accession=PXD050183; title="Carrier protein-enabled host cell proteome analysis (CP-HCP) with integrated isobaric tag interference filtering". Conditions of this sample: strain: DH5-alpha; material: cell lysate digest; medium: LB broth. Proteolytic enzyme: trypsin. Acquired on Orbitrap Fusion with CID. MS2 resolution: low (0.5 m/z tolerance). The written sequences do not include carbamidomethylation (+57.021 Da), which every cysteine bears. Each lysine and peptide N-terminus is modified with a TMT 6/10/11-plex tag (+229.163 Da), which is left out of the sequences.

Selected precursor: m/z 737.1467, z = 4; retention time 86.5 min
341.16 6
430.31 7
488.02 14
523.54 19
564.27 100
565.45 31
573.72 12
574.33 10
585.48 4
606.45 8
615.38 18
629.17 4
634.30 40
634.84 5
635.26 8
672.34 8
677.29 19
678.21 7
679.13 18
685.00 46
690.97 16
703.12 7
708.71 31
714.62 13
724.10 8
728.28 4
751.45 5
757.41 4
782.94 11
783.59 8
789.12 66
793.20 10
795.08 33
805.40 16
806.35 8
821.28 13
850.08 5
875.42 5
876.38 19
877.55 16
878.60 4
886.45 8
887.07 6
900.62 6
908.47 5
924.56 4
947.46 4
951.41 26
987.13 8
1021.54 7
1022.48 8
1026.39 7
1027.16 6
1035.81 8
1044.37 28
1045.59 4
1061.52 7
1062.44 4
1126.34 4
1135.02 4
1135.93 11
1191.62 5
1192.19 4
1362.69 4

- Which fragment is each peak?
  564.27	y4
677.29	y5
805.40	y6
876.38	y7
947.46	y8
1061.52	y9
793.20	y14^2
850.08	y15^2
900.62	y16^2
951.41	y17^2
634.30	b3
573.72	b8^2
886.45	b14^2
1135.02	b19^2
1191.62	b20^2
1044.37	y19^2 or y9-NH3
565.45	y4 13C
678.21	y5 13C
806.35	y6 13C
1062.44	y9 13C

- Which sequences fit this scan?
    LYQPQDATTNPSLILNAAQIPEYR (very high)

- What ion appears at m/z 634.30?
  m/z 634.30, ion b3, the first 3 residues (LYQ), charge 1+.

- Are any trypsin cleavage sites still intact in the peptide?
  None were missed.

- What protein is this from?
  Transaldolase B (talB, P0A871), residues 26 to 49.

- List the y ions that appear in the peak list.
  y4, y5, y6, y7, y8, y9, y14, y15, y16 and y17.